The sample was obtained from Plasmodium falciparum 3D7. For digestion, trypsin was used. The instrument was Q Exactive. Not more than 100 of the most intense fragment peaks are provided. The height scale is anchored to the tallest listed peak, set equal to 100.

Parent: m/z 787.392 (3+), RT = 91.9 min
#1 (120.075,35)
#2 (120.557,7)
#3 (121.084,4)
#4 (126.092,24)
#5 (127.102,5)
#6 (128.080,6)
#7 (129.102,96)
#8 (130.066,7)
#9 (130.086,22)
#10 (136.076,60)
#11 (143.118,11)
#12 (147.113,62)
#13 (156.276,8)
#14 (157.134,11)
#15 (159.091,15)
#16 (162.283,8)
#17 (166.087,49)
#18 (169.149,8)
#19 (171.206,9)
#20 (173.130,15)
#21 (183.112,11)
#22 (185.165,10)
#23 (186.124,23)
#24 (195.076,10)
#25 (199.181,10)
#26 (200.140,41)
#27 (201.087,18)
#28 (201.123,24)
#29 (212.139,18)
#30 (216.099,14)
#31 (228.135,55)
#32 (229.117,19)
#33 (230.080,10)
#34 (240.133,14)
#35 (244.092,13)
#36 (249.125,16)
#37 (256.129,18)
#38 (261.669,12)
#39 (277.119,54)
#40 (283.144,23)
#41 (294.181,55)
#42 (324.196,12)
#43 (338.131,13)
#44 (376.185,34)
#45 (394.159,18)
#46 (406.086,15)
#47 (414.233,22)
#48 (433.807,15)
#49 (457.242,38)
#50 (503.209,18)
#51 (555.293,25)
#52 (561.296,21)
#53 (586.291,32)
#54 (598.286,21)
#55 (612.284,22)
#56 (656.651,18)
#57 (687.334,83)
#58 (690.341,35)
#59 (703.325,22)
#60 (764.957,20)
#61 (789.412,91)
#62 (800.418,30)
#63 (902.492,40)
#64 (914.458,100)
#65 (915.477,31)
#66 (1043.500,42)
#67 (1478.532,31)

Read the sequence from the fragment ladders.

With a charge of 3+, the precursor at m/z 787.392 amounts to 2359.154 Da as a neutral molecule.

y ladder, starting at 19.018 for water plus a proton, read from the C-terminus:
y1 147.113: +128.095 = K
y2 294.181: +147.068 = F
y3 457.242: +163.061 = Y
y4 586.291: +129.049 = E
y5 687.334: +101.043 = T
y6 800.418: +113.084 = L/I
y7 914.458: +114.040 = N
y8 1043.500: +129.042 = E
Going from the last y ion to the whole peptide (MH+): 1316.66 = a stretch of undetermined residues

b-ion ladder, read starting at the N-terminus, from a single proton (1.007):
b2 186.124: +185.117 = a gap that may be G + K (this step gives no order)
b4 414.233: +228.109 = a gap that may be D + L/I, or E + V, or M + P (this step gives no order)
b5 561.296: +147.063 = F
b6 690.341: +129.045 = E
b7 789.412: +99.071 = V
b8 902.492: +113.080 = L/I

Joining the ladders at b 902.492 and y 1043.500: 415.18 = a stretch of undetermined residues

Reading, N- to C-terminus: [185.117 Da][228.109 Da]FEVL[415.18 Da]ENLTEYFK (unresolved stretches are given as masses). Read L as L or I.

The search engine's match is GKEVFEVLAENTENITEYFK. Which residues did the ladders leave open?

185.117 = GK (calculated 185.116)
228.109 = EV (calculated 228.111)
415.18 = AENT (calculated 415.170)
Total: 2359.158 Da calculated, 2359.154 Da from the precursor.

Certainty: 99%
Peak annotations:
914.458  y7
129.102  y1-H2O
789.412  b7
687.334  y5
147.113  y1
136.076  immonium Y
294.181  y2
228.135  NI internal
277.119  FE internal
1043.500  y8
200.140  NI-CO internal
902.492  b8
457.242  y3
690.341  b6
376.185  EVF internal
586.291  y4
800.418  y6
201.123  EV-CO internal
186.124  b2
414.233  b4
130.086  y1-NH3
561.296  b5
229.117  EV internal
394.159  TEY internal
201.087  AE internal
216.099  NT internal
244.092  EN internal